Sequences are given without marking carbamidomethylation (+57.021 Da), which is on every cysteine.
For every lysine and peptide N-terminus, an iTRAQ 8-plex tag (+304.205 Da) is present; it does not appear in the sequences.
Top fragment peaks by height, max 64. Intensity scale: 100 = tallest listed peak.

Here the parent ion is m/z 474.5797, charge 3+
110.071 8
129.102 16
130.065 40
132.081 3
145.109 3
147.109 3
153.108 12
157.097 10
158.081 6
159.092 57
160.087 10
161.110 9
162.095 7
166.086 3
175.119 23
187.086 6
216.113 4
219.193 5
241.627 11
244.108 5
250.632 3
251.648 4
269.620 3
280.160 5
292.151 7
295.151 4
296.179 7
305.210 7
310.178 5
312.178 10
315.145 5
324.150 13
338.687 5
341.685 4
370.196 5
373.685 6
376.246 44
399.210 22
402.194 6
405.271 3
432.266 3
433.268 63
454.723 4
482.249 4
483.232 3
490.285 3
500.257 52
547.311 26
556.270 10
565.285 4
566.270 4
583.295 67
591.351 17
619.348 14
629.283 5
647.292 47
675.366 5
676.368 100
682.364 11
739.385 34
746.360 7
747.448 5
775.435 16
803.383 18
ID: AGWGVM[Oxidation]TSHR, 99%
PTMs: oxidation on M6
Chemical formula: C54[13C]7H96N19[15N]O17S
Precursor mass error: -1.1 ppm
Share of listed intensity explained: 79%
Backbone bonds with an ion: 9 of 9
Protein: phosphopyruvate hydratase (Q5WQL9)
Protein's organism: Phaeodactylum tricornutum
Neutral mass: 1420.717 Da
Fragment ions: 110.071 is imm(H), 129.102 is internal-GV-CO, 157.097 is internal-GV, 159.092 is imm(W), 175.119 is y1, 216.113 is internal-GW-CO, 241.627 is y4-H2O^2, 244.108 is internal-GW, 250.632 is y4^2, 292.151 is y5-CH4SO^2, 295.151 is y2-NH3, 305.210 is cleaved tag, 312.178 is y2, 315.145 is y5-H2O^2, 324.150 is y5^2, 341.685 is y6-CH4SO^2, 370.196 is y7-CH4SO^2, 373.685 is y6^2, 376.246 is b1, 399.210 is y3, 402.194 is y7^2, 405.271 is a2, 433.268 is b2, 482.249 is y4-H2O, 483.232 is y4-NH3, 500.257 is y4, 583.295 is y5-CH4SO, 591.351 is a3, 619.348 is b3, 629.283 is y5-H2O, 647.292 is y5, 676.368 is b4, 682.364 is y6-CH4SO, 739.385 is y7-CH4SO, 746.360 is y6, 747.448 is a5, 775.435 is b5, 803.383 is y7

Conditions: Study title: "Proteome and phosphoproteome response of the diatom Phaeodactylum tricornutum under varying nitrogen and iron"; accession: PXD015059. Sampled organism(s): Phaeodactylum tricornutum. Cleaved with trypsin. The mass spectrometer was LTQ Orbitrap Velos.